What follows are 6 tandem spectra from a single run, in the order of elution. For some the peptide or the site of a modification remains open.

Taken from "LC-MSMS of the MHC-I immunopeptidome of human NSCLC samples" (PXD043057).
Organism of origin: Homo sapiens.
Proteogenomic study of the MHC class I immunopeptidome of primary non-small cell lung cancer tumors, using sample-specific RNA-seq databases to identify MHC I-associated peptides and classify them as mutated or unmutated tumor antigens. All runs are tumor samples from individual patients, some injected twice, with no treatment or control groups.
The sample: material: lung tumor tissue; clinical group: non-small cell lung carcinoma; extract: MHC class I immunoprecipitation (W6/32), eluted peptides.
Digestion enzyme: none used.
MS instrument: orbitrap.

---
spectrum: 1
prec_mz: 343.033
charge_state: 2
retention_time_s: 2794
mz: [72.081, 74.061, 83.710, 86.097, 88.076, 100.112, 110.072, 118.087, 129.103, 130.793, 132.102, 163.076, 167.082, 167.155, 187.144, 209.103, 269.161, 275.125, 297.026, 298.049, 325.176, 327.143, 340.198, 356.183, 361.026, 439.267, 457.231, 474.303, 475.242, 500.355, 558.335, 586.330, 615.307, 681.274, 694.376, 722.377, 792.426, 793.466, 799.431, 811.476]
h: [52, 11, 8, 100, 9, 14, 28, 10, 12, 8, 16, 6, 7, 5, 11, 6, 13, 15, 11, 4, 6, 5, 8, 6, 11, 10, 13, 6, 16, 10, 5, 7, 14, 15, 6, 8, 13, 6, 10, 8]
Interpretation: unidentified

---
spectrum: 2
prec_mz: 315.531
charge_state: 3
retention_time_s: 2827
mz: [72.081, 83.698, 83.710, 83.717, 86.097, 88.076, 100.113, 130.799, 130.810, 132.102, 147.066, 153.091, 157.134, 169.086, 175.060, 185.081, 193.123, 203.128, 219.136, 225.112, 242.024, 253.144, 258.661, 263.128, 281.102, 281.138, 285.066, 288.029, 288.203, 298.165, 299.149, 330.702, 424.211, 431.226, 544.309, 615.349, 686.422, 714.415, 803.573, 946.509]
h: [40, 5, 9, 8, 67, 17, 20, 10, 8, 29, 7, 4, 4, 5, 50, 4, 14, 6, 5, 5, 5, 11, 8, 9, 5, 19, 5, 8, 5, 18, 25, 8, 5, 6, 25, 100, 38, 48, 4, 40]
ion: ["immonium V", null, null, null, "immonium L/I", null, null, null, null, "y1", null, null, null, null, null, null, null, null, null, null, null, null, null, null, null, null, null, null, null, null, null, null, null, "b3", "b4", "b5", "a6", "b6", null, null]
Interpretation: HRHIAVVL [0.95]
Theoretical neutral mass: 943.5716 Da

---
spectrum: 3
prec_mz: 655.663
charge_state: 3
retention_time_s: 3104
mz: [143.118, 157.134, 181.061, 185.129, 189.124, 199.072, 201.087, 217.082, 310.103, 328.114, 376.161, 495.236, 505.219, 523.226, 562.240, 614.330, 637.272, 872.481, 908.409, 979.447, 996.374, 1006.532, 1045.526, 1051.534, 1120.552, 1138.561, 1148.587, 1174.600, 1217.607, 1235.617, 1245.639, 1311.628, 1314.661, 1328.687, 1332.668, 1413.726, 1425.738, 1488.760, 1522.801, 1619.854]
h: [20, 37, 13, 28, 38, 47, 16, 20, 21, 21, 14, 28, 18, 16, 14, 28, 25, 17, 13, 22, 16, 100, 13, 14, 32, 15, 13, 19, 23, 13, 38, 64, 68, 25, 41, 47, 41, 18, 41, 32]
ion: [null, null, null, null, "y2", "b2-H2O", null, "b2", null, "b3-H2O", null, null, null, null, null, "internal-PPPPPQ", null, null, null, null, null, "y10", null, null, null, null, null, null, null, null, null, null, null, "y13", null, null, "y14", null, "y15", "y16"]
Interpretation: (+42.01)-SSEPPPPPQPPTHQASVGL [0.90]
Theoretical neutral mass: 1963.9640 Da

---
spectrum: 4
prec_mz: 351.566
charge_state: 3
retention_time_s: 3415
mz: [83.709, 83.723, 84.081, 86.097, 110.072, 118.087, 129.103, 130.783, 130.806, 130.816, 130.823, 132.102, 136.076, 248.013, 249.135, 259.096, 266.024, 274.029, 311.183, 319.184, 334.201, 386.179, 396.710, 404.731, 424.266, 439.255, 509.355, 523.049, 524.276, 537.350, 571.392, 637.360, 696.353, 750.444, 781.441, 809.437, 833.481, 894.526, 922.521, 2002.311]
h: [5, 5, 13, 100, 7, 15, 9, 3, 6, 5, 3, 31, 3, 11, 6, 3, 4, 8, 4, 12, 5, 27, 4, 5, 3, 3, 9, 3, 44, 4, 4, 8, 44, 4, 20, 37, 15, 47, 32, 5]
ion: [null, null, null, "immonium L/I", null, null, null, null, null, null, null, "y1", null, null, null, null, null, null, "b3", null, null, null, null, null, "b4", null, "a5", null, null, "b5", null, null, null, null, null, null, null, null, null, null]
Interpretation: PGRLLLGLTL [0.85]; else something unlisted [0.15]
Theoretical neutral mass: 1051.6754 Da

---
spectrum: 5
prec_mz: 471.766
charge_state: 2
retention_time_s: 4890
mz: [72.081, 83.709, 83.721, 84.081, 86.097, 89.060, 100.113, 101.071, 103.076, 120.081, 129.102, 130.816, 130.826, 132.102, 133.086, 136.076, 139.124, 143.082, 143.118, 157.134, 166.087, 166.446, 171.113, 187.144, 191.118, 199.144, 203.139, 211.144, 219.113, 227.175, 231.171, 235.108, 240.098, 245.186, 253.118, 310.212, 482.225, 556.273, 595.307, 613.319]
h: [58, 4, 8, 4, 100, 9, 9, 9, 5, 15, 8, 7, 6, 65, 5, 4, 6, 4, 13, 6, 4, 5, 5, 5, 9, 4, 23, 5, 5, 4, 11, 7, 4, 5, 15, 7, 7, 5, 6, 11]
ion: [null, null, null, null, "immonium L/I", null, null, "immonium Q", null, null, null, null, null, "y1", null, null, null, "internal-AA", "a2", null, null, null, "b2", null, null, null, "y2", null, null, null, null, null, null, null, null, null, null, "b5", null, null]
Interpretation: GLQQELAAL [0.65]; else something unlisted [0.35]

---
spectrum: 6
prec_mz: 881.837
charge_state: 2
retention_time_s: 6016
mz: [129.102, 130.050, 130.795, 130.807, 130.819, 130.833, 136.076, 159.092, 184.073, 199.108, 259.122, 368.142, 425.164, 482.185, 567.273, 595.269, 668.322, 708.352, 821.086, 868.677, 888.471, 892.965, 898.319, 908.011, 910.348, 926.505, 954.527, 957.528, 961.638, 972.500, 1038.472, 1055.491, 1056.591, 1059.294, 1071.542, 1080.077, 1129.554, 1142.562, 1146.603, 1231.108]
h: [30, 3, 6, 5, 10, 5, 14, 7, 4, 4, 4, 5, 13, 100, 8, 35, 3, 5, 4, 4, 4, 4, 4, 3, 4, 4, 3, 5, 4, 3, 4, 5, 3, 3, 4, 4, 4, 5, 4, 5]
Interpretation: unidentified